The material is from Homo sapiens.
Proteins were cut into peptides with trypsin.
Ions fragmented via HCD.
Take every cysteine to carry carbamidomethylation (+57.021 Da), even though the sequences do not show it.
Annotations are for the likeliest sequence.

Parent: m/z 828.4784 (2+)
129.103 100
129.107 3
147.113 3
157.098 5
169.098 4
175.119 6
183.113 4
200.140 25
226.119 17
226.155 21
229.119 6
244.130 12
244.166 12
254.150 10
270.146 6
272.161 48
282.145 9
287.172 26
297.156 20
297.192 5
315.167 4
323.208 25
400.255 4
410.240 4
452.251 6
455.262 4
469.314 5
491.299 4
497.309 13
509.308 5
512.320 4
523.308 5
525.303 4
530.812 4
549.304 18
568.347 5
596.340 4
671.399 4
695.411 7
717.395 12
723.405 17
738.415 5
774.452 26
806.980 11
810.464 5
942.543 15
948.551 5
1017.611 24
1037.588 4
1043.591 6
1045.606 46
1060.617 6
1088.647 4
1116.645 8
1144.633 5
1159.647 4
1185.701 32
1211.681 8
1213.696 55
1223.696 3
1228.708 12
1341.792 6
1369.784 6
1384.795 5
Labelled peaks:
129.103	a1
157.098	b1
169.098	PA internal
175.119	y1
200.140	AK internal
226.119	b2-H2O
226.155	KP internal
244.130	b2
287.172	a3
297.156	b3-H2O
297.192	AKP internal
315.167	b3
323.208	PPK internal
452.251	PKPE internal
497.309	y4
523.308	y9^2+
671.399	y12^2+
723.405	y6
948.551	y8
1045.606	y9
1116.645	y10
1159.647	b11
1213.696	y11
1341.792	y12
1384.795	b13
Peptide: [+43.0058]-LSAKPAPPKPEPKPR (0.90)
Calculated monoisotopic mass: 1654.9519 Da
Precursor mass error: -5.8 ppm
From protein: High mobility group nucleosome-binding domain-containing protein 3 (HMGN3, Q15651)
Residues: 30-44
Order not fixed by the main ion series: P8-K9, P10-E11, P12-K13